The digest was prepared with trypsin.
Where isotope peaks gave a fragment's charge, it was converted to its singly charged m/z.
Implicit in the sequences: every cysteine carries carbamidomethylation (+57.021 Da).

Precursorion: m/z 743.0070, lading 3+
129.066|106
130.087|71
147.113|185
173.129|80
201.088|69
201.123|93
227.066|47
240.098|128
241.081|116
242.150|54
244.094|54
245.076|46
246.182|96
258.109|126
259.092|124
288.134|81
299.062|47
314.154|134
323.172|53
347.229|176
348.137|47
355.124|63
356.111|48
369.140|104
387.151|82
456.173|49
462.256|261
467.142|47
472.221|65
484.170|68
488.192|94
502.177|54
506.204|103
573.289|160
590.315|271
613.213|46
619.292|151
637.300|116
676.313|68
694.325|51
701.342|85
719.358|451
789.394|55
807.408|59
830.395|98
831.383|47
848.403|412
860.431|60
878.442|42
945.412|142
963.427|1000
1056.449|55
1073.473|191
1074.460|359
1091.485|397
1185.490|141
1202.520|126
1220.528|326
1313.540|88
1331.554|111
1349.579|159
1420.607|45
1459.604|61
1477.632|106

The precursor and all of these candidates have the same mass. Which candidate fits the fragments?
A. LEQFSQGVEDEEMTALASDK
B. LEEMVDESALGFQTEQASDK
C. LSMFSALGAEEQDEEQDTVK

LSMFSALGAEEQDEEQDTVK, choice C.

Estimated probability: 0.99
Explained peaks: 129.066 -> internal GA, 130.087 -> y1-NH3, 147.113 -> y1, 173.129 -> a2, 201.088 -> internal AE, 201.123 -> b2, 227.066 -> internal DE-H2O, 240.098 -> internal EQ-H2O, 241.081 -> internal EE-H2O, 242.150 -> internal ALG, 244.094 -> internal QD, 245.076 -> internal DE, 246.182 -> y2, 258.109 -> internal EQ, 259.092 -> internal EE, 314.154 -> b3-H2O, 347.229 -> y3, 369.140 -> internal EEQ-H2O, 387.151 -> internal EEQ, 462.256 -> y4, 502.177 -> internal EEQD, 573.289 -> y5-NH3, 590.315 -> y5, 619.292 -> b6-H2O, 637.300 -> b6, 701.342 -> y6-H2O, 719.358 -> y6, 789.394 -> b8-H2O, 807.408 -> b8, 830.395 -> y7-H2O, 831.383 -> y15²⁺, 848.403 -> y7, 860.431 -> b9-H2O, 878.442 -> b9, 945.412 -> y8-H2O, 963.427 -> y8, 1073.473 -> y9-H2O, 1074.460 -> y9-NH3, 1091.485 -> y9, 1202.520 -> y10-H2O, 1220.528 -> y10, 1331.554 -> y11-H2O, 1349.579 -> y11, 1420.607 -> y12, 1477.632 -> y13